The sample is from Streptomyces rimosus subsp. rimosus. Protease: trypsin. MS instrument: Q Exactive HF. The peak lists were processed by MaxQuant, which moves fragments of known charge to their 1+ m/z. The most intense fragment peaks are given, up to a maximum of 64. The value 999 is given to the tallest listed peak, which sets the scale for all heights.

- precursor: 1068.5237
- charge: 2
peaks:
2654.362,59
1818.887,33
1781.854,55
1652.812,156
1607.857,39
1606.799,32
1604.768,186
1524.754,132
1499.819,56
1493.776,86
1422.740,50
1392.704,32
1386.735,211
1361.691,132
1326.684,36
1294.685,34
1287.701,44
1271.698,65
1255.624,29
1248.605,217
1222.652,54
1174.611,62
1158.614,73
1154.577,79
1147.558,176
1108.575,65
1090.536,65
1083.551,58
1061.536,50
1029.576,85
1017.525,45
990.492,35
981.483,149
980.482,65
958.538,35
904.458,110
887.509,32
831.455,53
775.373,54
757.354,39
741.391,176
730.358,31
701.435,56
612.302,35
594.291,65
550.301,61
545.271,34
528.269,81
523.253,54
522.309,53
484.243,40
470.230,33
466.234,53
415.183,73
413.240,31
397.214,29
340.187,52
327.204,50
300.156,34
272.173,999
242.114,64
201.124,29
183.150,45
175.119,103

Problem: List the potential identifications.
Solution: SGPLEGAYLTGWYPVASDPR 99%

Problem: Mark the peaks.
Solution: 272.173 = y(2), 1248.605 = y(11), 741.391 = y(7), 1147.558 = y(10), 1652.812 = y(15), 1361.691 = y(12), 1524.754 = y(13), 904.458 = y(8), 175.119 = y(1), 1090.536 = y(9), 594.291 = b(7)-H2O, 242.114 = b(3), 1781.854 = y(16), 775.373 = b(8), 523.253 = b(6)-H2O, 466.234 = b(5)-H2O, 340.187 = int PLE, 484.243 = b(5), 757.354 = b(8)-H2O, 612.302 = b(7), 545.271 = y(5), 300.156 = int LEG

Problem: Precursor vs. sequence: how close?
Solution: The calculated value is m/z 1068.5235, and the resulting error is +0.2 ppm.